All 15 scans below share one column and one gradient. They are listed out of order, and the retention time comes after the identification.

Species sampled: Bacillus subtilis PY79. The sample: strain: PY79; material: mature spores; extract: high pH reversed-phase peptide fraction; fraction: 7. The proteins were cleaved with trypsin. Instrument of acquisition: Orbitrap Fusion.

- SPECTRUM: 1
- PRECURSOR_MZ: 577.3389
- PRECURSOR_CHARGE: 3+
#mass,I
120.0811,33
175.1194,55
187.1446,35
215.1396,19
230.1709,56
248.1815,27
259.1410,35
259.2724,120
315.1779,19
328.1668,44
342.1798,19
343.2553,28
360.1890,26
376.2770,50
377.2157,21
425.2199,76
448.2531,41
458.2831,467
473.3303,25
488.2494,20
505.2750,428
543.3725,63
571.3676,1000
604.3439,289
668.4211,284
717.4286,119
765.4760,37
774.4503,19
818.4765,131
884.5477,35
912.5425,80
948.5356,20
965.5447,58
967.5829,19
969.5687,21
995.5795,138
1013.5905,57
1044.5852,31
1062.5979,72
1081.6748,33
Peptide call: (tmt)-LDLPPFTLVGATTR
How sure: 99%
Assignments:
m/z 120.0811: immonium F
m/z 175.1194: y1
m/z 187.1446: internal-TL-CO
m/z 215.1396: internal-TL
m/z 230.1709: whole tag
m/z 259.1410: y2-NH3
m/z 342.1798: internal-PPF
m/z 343.2553: b1
m/z 360.1890: y3-NH3
m/z 377.2157: y3
m/z 448.2531: y4
m/z 458.2831: b2
m/z 488.2494: y5-NH3
m/z 505.2750: y5
m/z 543.3725: a3
m/z 571.3676: b3
m/z 604.3439: y6
m/z 668.4211: b4
m/z 717.4286: y7
m/z 765.4760: b5
m/z 818.4765: y8
m/z 884.5477: a6
m/z 912.5425: b6
m/z 965.5447: y9
m/z 995.5795: b7-H2O
m/z 1013.5905: b7
m/z 1044.5852: y10-H2O
m/z 1062.5979: y10
Eluted at 97.3 min

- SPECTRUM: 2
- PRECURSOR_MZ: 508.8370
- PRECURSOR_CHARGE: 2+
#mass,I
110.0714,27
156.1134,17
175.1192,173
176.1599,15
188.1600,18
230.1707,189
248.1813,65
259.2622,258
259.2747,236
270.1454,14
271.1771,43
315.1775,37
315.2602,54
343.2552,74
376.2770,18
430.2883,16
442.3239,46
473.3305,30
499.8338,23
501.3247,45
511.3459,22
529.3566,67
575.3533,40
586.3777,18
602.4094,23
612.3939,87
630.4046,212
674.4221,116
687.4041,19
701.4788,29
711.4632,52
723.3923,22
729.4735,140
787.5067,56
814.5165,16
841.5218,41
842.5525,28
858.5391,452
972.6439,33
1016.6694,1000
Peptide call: (tmt)-IVSTVLR
How sure: 99%
Assignments:
m/z 175.1192: y1
m/z 230.1707: whole tag
m/z 271.1771: y2-NH3
m/z 315.2602: a1
m/z 343.2552: b1
m/z 442.3239: b2
m/z 499.8338: precursor-H2O^2+
m/z 511.3459: b3-H2O
m/z 529.3566: b3
m/z 575.3533: y5
m/z 602.4094: a4
m/z 612.3939: b4-H2O
m/z 630.4046: b4
m/z 674.4221: y6
m/z 701.4788: a5
m/z 711.4632: b5-H2O
m/z 729.4735: b5
m/z 842.5525: b6
m/z 1016.6694: precursor
Eluted at 53.8 min

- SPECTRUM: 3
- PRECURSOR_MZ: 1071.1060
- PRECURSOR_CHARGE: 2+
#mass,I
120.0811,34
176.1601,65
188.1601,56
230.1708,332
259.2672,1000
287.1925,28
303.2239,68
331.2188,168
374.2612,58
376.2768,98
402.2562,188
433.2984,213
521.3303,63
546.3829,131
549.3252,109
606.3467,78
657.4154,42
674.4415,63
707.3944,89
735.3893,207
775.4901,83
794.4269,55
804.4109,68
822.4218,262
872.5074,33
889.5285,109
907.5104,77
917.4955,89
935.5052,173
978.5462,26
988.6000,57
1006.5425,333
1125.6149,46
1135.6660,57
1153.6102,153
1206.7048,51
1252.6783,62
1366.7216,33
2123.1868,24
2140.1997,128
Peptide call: (tmt)-TAFGESLAFVNTQLGK(tmt)
How sure: 99%
Assignments:
m/z 120.0811: immonium F
m/z 230.1708: whole tag
m/z 303.2239: a1
m/z 331.2188: b1
m/z 374.2612: a2
m/z 376.2768: y1
m/z 402.2562: b2
m/z 433.2984: y2
m/z 521.3303: a3
m/z 546.3829: y3
m/z 549.3252: b3
m/z 606.3467: b4
m/z 657.4154: y4-NH3
m/z 674.4415: y4
m/z 707.3944: a5
m/z 735.3893: b5
m/z 775.4901: y5
m/z 794.4269: a6
m/z 804.4109: b6-H2O
m/z 822.4218: b6
m/z 872.5074: y6-NH3
m/z 889.5285: y6
m/z 907.5104: a7
m/z 917.4955: b7-H2O
m/z 935.5052: b7
m/z 978.5462: a8
m/z 988.6000: y7
m/z 1006.5425: b8
m/z 1125.6149: a9
m/z 1135.6660: y8
m/z 1153.6102: b9
m/z 1206.7048: y9
m/z 1252.6783: b10
m/z 1366.7216: b11
Eluted at 88.7 min

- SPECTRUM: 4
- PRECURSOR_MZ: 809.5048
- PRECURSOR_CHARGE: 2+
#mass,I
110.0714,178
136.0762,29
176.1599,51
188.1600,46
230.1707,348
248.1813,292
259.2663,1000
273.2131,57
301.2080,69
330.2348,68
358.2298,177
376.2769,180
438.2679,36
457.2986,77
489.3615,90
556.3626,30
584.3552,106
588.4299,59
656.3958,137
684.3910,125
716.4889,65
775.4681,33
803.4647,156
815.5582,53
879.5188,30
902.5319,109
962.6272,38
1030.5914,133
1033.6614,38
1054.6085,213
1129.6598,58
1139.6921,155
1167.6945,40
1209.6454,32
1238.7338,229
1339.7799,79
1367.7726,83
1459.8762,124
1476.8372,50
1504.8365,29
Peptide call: (tmt)-QVQAFVQVIK(tmt)
How sure: 99%
Assignments:
m/z 230.1707: whole tag
m/z 330.2348: a1
m/z 358.2298: b1
m/z 376.2769: y1
m/z 457.2986: b2
m/z 489.3615: y2
m/z 588.4299: y3
m/z 656.3958: b4
m/z 716.4889: y4
m/z 775.4681: a5
m/z 803.4647: b5
m/z 815.5582: y5
m/z 902.5319: b6
m/z 962.6272: y6
m/z 1030.5914: b7
m/z 1033.6614: y7
m/z 1129.6598: b8
Eluted at 73.1 min

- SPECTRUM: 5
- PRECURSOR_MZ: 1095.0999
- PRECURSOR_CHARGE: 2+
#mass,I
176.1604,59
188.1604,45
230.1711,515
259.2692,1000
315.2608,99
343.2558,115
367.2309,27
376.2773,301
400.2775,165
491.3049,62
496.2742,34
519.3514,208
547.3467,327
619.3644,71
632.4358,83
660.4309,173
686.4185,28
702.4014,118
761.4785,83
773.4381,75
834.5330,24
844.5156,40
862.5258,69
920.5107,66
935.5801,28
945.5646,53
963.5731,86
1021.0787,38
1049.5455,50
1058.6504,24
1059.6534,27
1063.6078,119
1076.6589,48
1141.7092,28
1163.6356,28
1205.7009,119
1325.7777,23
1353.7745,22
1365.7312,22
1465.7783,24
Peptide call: (tmt)-LGFITTTLEFAM(ox)QDK(tmt)
How sure: 99%
Assignments:
m/z 230.1711: whole tag
m/z 315.2608: a1
m/z 343.2558: b1
m/z 376.2773: y1
m/z 400.2775: b2
m/z 491.3049: y2
m/z 519.3514: a3
m/z 547.3467: b3
m/z 619.3644: y3
m/z 632.4358: a4
m/z 660.4309: b4
m/z 702.4014: y4-CH4SO
m/z 761.4785: b5
m/z 773.4381: y5-CH4SO
m/z 834.5330: a6
m/z 844.5156: b6-H2O
m/z 862.5258: b6
m/z 920.5107: y6-CH4SO
m/z 935.5801: a7
m/z 945.5646: b7-H2O
m/z 963.5731: b7
m/z 1049.5455: y7-CH4SO
m/z 1058.6504: b8-H2O
m/z 1059.6534: b8-H2O M+1
m/z 1076.6589: b8
m/z 1205.7009: b9
m/z 1465.7783: y11-CH4SO
Eluted at 105.4 min

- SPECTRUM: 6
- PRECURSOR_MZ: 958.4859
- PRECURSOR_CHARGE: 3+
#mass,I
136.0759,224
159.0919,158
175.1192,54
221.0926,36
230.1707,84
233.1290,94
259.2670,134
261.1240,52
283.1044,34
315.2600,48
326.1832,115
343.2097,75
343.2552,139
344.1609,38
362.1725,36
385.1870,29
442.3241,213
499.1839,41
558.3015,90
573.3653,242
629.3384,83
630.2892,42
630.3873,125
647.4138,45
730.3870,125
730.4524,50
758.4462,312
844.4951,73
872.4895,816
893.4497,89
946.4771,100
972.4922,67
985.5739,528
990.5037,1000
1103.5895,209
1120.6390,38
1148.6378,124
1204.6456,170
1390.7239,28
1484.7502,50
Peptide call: (tmt)-IVMGQNLYGYDWTLPYTAGGTPAR
How sure: 99%
Assignments:
m/z 136.0759: immonium Y
m/z 159.0919: immonium W
m/z 175.1192: y1
m/z 221.0926: internal-YG
m/z 230.1707: whole tag
m/z 233.1290: internal-PY-CO
m/z 261.1240: internal-PY
m/z 315.2600: a1
m/z 326.1832: y3-NH3
m/z 343.2097: y3
m/z 343.2552: b1
m/z 344.1609: internal-PYT-H2O
m/z 362.1725: internal-PYT
m/z 442.3241: b2
m/z 499.1839: internal-YGYD
m/z 558.3015: y6
m/z 573.3653: b3
m/z 629.3384: y7
m/z 630.3873: b4
m/z 730.3870: y8
m/z 730.4524: a5
m/z 758.4462: b5
m/z 844.4951: a6
m/z 872.4895: b6
m/z 893.4497: y9
m/z 972.4922: y10-H2O
m/z 985.5739: b7
m/z 990.5037: y10
m/z 1103.5895: y11
m/z 1120.6390: a8
m/z 1148.6378: b8
m/z 1204.6456: y12
m/z 1390.7239: y13
Eluted at 96.1 min

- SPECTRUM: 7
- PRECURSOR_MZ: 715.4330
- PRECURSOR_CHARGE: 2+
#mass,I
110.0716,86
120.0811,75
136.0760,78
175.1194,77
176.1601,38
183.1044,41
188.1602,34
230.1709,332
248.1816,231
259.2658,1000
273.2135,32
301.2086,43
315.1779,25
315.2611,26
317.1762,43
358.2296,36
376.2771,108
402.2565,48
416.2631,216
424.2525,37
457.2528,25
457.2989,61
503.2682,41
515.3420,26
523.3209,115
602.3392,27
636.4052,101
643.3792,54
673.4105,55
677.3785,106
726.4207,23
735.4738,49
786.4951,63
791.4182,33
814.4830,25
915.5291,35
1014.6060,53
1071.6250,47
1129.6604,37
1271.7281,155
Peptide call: (tmt)-ATITGLLDGLAR
How sure: 99%
Assignments:
m/z 175.1194: y1
m/z 230.1709: whole tag
m/z 273.2135: a1
m/z 301.2086: b1
m/z 402.2565: b2
m/z 416.2631: y4
m/z 515.3420: b3
m/z 673.4105: b5
m/z 786.4951: b6
m/z 814.4830: y8
m/z 915.5291: y9
m/z 1014.6060: b8
m/z 1071.6250: b9
m/z 1129.6604: y11
Eluted at 89.8 min

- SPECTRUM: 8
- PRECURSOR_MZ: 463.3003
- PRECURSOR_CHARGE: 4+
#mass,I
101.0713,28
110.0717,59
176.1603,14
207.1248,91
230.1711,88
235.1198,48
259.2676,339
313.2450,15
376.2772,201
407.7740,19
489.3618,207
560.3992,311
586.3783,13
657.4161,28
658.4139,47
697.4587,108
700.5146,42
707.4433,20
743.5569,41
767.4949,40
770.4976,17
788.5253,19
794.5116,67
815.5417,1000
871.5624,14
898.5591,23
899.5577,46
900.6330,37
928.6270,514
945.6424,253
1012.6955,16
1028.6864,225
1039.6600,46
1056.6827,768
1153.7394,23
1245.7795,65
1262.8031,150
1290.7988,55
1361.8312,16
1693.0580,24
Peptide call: (tmt)-LK(tmt)DIQPHAIK(tmt)
How sure: 99%
Assignments:
m/z 101.0713: immonium Q
m/z 110.0717: immonium H
m/z 207.1248: internal-PH-CO
m/z 230.1711: whole tag
m/z 235.1198: internal-PH
m/z 376.2772: y1
m/z 489.3618: y2
m/z 560.3992: y3
m/z 586.3783: internal-K(tmt)DI
m/z 697.4587: y4
m/z 700.5146: b2
m/z 794.5116: y5
m/z 815.5417: b3
m/z 900.6330: a4
m/z 928.6270: b4
m/z 1028.6864: a5
m/z 1039.6600: b5-NH3
m/z 1056.6827: b5
m/z 1153.7394: b6
m/z 1262.8031: a7
m/z 1290.7988: b7
m/z 1361.8312: b8
Eluted at 48.1 min

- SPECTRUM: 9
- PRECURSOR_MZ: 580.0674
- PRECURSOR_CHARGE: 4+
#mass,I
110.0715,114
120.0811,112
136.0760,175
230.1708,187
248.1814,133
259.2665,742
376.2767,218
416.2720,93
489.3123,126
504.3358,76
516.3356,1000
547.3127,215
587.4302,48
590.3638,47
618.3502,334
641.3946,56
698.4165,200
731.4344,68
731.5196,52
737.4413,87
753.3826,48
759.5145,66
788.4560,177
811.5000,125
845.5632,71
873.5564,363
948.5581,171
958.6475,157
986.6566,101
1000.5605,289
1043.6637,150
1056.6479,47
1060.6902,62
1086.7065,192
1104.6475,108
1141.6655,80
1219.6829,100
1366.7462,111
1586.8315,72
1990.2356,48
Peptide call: (tmt)-SVMALGYFDGVHLGHQK(tmt)
How sure: 99%
Assignments:
m/z 110.0715: immonium H
m/z 120.0811: immonium F
m/z 136.0760: immonium Y
m/z 230.1708: whole tag
m/z 376.2767: y1
m/z 416.2720: b2
m/z 504.3358: y2
m/z 547.3127: b3
m/z 618.3502: b4
m/z 641.3946: y3
m/z 698.4165: y4
m/z 731.4344: b5
m/z 788.4560: b6
m/z 811.5000: y5
m/z 948.5581: y6
m/z 1104.6475: y8
m/z 1219.6829: y9
m/z 1366.7462: y10
m/z 1586.8315: y12
Eluted at 72.5 min

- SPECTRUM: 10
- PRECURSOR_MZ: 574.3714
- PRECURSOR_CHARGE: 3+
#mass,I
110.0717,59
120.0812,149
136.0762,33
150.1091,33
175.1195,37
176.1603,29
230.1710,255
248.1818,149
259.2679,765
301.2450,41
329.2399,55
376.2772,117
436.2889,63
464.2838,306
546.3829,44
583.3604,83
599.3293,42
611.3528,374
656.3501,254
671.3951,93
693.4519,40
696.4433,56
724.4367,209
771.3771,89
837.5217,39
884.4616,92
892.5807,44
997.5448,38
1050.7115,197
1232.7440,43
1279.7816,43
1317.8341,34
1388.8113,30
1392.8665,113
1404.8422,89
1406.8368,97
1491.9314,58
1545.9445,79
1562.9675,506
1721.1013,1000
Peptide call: (tmt)-VLNDK(tmt)FGIK(tmt)
How sure: 99%
Assignments:
m/z 120.0812: immonium F
m/z 230.1710: whole tag
m/z 301.2450: a1
m/z 329.2399: b1
m/z 376.2772: y1
m/z 546.3829: y3
m/z 671.3951: b4
m/z 693.4519: y4
m/z 1050.7115: y5
m/z 1232.7440: b7
m/z 1279.7816: y7
m/z 1392.8665: y8
m/z 1721.1013: precursor
Eluted at 66.7 min

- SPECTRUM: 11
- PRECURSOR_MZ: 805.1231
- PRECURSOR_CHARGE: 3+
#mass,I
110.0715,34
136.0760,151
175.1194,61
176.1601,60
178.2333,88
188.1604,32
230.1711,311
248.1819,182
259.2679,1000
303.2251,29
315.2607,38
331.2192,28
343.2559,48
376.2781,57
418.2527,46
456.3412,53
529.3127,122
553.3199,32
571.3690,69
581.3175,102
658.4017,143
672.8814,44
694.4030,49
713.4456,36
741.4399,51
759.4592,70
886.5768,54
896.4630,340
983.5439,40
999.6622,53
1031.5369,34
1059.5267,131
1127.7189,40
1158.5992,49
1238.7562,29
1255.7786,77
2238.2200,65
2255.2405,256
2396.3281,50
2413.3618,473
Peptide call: (tmt)-TSYLSDYVQQIK(tmt)PSGIR
How sure: 99%
Assignments:
m/z 136.0760: immonium Y
m/z 175.1194: y1
m/z 230.1711: whole tag
m/z 303.2251: a1
m/z 331.2192: b1
m/z 418.2527: b2
m/z 529.3127: y5
m/z 553.3199: a3
m/z 581.3175: b3
m/z 694.4030: b4
m/z 759.4592: y11^2+
m/z 886.5768: y6
m/z 896.4630: b6
m/z 999.6622: y7
m/z 1031.5369: a7
m/z 1059.5267: b7
m/z 1127.7189: y8
m/z 1158.5992: b8
m/z 1238.7562: y9-NH3
m/z 1255.7786: y9
m/z 2413.3618: precursor
Eluted at 73.5 min

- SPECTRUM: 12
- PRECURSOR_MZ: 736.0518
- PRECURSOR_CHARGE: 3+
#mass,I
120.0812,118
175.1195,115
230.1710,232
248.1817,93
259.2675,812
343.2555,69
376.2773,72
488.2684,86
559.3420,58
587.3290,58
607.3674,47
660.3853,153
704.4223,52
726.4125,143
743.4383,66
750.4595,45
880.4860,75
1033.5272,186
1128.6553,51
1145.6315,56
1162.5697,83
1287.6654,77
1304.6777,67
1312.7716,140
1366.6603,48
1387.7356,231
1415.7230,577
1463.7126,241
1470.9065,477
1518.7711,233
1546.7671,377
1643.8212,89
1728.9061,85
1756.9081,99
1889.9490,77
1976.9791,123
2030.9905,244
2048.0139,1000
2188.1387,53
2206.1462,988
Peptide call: (tmt)-SGGGVRPGFEGGQMPLFQR
How sure: 99%
Assignments:
m/z 120.0812: immonium F
m/z 175.1195: y1
m/z 230.1710: whole tag
m/z 488.2684: b4
m/z 660.3853: y5
m/z 726.4125: b6-NH3
m/z 743.4383: b6
m/z 880.4860: b8-NH3
m/z 1033.5272: y9
m/z 1162.5697: y10
m/z 1287.6654: b12
m/z 1366.6603: y12
m/z 1387.7356: a13
m/z 1415.7230: b13
m/z 1463.7126: y13
m/z 1518.7711: a14
m/z 1546.7671: b14
m/z 1643.8212: b15
m/z 1728.9061: a16
m/z 1756.9081: b16
m/z 1889.9490: y18
m/z 2206.1462: precursor
Eluted at 61.2 min

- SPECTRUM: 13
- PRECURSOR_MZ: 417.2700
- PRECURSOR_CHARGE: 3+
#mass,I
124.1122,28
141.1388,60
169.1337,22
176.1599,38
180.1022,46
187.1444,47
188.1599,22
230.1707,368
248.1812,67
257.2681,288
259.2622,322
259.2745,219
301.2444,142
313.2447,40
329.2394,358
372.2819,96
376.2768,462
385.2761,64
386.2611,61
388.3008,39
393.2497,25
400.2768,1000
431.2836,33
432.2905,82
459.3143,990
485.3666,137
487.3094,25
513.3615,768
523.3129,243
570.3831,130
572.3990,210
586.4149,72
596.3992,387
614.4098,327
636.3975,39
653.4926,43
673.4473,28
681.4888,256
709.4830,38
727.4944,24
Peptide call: (tmt)-VALTLM(ox)K(tmt)
How sure: 99%
Assignments:
m/z 230.1707: whole tag
m/z 301.2444: a1
m/z 329.2394: b1
m/z 372.2819: a2
m/z 376.2768: y1
m/z 400.2768: b2
m/z 459.3143: y2-CH4SO
m/z 485.3666: a3
m/z 513.3615: b3
m/z 523.3129: y2
m/z 572.3990: y3-CH4SO
m/z 586.4149: a4
m/z 596.3992: b4-H2O
m/z 614.4098: b4
m/z 636.3975: y3
m/z 673.4473: y4-CH4SO
m/z 709.4830: b5-H2O
m/z 727.4944: b5
Eluted at 59.4 min

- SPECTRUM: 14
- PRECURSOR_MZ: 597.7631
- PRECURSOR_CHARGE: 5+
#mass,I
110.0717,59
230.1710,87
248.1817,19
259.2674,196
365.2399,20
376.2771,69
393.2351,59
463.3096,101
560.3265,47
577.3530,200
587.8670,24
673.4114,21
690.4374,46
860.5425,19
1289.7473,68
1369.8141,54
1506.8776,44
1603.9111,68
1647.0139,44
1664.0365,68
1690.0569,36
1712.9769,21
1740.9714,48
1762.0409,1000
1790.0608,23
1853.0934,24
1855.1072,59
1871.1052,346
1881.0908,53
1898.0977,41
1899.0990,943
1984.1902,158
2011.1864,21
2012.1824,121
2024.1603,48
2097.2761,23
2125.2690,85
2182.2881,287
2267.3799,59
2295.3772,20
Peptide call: (tmt)-YPVIK(tmt)DDK(tmt)DHILGIINSK(tmt)
How sure: 99%
Assignments:
m/z 110.0717: immonium H
m/z 230.1710: whole tag
m/z 365.2399: a1
m/z 376.2771: y1
m/z 393.2351: b1
m/z 463.3096: y2
m/z 560.3265: y3-NH3
m/z 577.3530: y3
m/z 587.8670: b6^2+
m/z 673.4114: y4-NH3
m/z 690.4374: y4
m/z 860.5425: y6
m/z 1289.7473: b7
m/z 1647.0139: b8
m/z 1762.0409: b9
m/z 1871.1052: a10
m/z 1881.0908: b10-H2O
m/z 1899.0990: b10
m/z 1984.1902: a11
m/z 2012.1824: b11
m/z 2097.2761: a12
m/z 2125.2690: b12
m/z 2182.2881: b13
m/z 2267.3799: a14
m/z 2295.3772: b14
Eluted at 83.4 min

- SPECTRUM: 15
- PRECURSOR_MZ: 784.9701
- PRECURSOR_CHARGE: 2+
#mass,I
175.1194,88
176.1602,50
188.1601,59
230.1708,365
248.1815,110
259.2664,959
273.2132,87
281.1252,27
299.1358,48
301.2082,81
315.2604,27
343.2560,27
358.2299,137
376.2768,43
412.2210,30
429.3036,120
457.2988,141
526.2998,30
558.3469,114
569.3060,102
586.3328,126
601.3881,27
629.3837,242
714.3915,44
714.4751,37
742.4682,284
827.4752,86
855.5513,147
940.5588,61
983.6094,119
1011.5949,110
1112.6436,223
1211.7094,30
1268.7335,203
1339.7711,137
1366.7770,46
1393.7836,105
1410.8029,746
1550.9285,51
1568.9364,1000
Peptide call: (tmt)-AGVTAIIQPGGSIR
How sure: 99%
Assignments:
m/z 175.1194: y1
m/z 230.1708: whole tag
m/z 273.2132: a1
m/z 299.1358: internal-PGGS
m/z 301.2082: b1
m/z 358.2299: b2
m/z 412.2210: internal-PGGSI
m/z 429.3036: a3
m/z 457.2988: b3
m/z 558.3469: b4
m/z 569.3060: y6-NH3
m/z 586.3328: y6
m/z 601.3881: a5
m/z 629.3837: b5
m/z 714.3915: y7
m/z 714.4751: a6
m/z 742.4682: b6
m/z 827.4752: y8
m/z 855.5513: b7
m/z 940.5588: y9
m/z 983.6094: b8
m/z 1011.5949: y10
m/z 1112.6436: y11
m/z 1211.7094: y12
m/z 1268.7335: y13
m/z 1568.9364: precursor
Eluted at 59.7 min